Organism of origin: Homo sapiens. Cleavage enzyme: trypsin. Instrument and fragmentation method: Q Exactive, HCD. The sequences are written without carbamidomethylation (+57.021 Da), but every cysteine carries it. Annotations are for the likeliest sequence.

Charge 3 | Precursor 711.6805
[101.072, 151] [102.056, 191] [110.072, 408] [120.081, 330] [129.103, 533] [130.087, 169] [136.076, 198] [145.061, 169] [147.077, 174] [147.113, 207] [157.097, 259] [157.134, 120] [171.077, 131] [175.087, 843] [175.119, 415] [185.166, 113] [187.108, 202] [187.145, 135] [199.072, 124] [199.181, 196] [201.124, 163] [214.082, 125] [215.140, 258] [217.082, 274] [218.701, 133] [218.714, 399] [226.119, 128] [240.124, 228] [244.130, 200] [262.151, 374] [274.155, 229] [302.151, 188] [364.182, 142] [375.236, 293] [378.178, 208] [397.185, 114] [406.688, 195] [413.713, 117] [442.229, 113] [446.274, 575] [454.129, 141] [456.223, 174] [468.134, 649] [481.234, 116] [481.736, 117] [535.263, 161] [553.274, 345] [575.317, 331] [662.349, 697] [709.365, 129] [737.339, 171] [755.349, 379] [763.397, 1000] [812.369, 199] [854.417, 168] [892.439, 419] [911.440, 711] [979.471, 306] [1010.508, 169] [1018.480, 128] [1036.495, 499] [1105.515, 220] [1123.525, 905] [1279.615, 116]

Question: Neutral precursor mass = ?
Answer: Evaluating 3 × (m/z − 1.00728) gives 2132.020 Da.

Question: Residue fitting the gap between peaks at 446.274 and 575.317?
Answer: The observed gap, 129.043, agrees with the residue mass of glutamate (E), 129.043.

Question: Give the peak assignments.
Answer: 175.119 y1 +R, 262.151 y2 +S, 375.236 y3 +L, 446.274 y4 +A, 575.317 y5 +E, 662.349 y6 +S, 763.397 y7 +T, 892.439 y8 +E, 979.471 y9 +S, 1036.495 y10 +G, 1123.525 y11 +S, 1279.615 y13 +GV, 397.185 b4, 553.274 b6 +GV, 755.349 b7 +W[+15.9949], 378.178 b7++, 854.417 b8 +V, 911.440 b9 +G, 456.223 b9++, 1010.508 b10 +V, 481.234 y9-H2O++, 1018.480 y10-H2O, 1105.515 y11-H2O, 535.263 b6-H2O, 737.339 b7-H2O, 129.103 GV-CO internal, 145.061 SG internal, 157.097 GV internal, 187.108 VS internal, 199.072 SE-H2O internal, 201.124 LS internal, 217.082 SE internal, 226.119 GVS-H2O internal, 244.130 GVS internal, 274.155 VW[+15.9949]-CO internal, 302.151 VW[+15.9949] internal, 102.056 imm(E), 110.072 imm(H), 481.736 y9-H2O++ isotope

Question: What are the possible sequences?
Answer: {"GTHTGVW[+15.9949]VGVSGSETSEALSR": "good"}

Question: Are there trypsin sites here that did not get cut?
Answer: No missed cleavages.

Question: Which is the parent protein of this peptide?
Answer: Fatty acid synthase (FASN, P49327), residues 102 to 122.